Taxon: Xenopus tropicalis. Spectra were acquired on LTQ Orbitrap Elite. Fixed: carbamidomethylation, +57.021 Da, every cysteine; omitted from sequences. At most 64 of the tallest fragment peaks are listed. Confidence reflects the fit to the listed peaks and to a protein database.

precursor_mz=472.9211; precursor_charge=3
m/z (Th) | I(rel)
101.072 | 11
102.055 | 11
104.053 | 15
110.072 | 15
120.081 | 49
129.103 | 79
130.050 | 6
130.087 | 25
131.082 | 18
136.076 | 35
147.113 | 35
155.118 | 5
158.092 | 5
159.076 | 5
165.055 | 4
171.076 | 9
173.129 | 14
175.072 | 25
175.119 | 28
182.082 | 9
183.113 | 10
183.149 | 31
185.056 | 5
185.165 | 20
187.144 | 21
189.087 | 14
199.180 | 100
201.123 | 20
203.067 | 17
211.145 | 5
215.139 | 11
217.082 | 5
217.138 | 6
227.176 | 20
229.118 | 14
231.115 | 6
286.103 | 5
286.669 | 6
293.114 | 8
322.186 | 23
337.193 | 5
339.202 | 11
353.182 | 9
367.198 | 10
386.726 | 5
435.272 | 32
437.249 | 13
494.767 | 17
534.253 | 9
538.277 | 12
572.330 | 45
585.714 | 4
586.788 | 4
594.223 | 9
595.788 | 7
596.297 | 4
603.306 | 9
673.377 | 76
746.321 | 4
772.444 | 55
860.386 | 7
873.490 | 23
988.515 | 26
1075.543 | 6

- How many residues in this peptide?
  Number of residues: 12.

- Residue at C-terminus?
  Arginine (R).

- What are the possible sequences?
  LLDSN[+0.9840]TVTHLFR
Assignment confidence: 99%

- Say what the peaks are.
  imm H	110.072
imm F	120.081
y1-NH3+	158.092
TV-CO internal	173.129
DS-CO internal	175.072
y1+	175.119
TV-H2O internal	183.113
DS-H2O internal	185.056
N[+0.9840]T-CO internal	189.087
a2+	199.180
TV internal	201.123
DS internal	203.067
N[+0.9840]T internal	217.082
b2+	227.176
LD internal	229.118
y4++	286.669
y2+	322.186
y5++	337.193
y6++	386.726
y3+	435.272
y7++	437.249
y8++	494.767
y9++	538.277
y4+	572.330
y10-H2O++	586.788
y10++	595.788
y10++ M+1	596.297
y5+	673.377
y6+	772.444
y7+	873.490
y8+	988.515
y9+	1075.543

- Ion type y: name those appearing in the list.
  y1, y2, y3, y4, y5, y6, y7, y8, y9 and y10.

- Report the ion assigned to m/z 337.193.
  It is y5++ at m/z 337.193: the last 5 residues (THLFR), charge 2+.

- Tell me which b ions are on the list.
  b2.